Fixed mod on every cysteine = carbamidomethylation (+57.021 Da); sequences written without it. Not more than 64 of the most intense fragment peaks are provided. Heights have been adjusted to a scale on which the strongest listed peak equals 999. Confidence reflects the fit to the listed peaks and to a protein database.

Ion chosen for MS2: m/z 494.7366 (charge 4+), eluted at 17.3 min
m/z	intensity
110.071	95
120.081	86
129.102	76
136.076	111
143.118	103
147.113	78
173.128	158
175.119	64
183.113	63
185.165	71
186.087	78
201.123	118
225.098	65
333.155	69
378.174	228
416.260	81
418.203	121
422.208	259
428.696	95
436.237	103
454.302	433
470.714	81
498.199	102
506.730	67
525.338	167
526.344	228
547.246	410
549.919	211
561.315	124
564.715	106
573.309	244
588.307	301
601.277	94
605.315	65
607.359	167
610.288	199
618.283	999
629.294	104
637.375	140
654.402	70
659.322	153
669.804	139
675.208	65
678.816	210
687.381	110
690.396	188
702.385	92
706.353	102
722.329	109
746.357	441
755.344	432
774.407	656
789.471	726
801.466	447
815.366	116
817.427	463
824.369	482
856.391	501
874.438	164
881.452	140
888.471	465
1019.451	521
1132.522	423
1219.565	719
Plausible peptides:
1. TGGLGFSHSLYTHAEEGGR (99%)
Mods: none
Elemental formula: C85H126N26O29
Monoisotopic mass: 1974.9184 Da
Bond coverage: 12 of 18
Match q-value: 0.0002
Protein match: Peptidase M16C associated domain-containing protein (PPAR00522_LOCUS9137, A0A7S0UV25)
Position in protein: 116-134
Assigned peaks: {"imm H": 110.071, "imm F": 120.081, "imm Y": 136.076, "internal-SL-CO": 173.128, "y1+": 175.119, "internal-SL-H2O": 183.113, "internal-SL": 201.123, "internal-SH": 225.098, "y7++": 378.174, "y4+": 418.203, "y8++": 428.696, "y5+": 547.246, "y15+++": 549.919, "b18+++": 601.277, "y11++": 610.288, "y6+": 618.283, "y12-H2O++": 669.804, "y12++": 678.816, "y13++": 722.329, "y7+": 755.344, "y15-H2O++": 815.366, "y15++": 824.369, "y8+": 856.391, "y9+": 1019.451, "y10+": 1132.522, "y11+": 1219.565}
Probable co-eluting peptide: VLSVGDGIAR (2+, m/z 493.78): y4+ 416.260, y6+ 588.307, y7+ 687.381, y8+ 774.407

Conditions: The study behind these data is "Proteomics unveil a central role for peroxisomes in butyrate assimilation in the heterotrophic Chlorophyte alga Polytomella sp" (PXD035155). Sample source (organism): Polytomella sp. SAG 198.80. Experimental condition: strain: SAG 198.80; material: cells; medium: HAP medium with acetate (1 gC/L); time: exponential growth phase. Enzyme: trypsin. Instrument used: Q Exactive HF.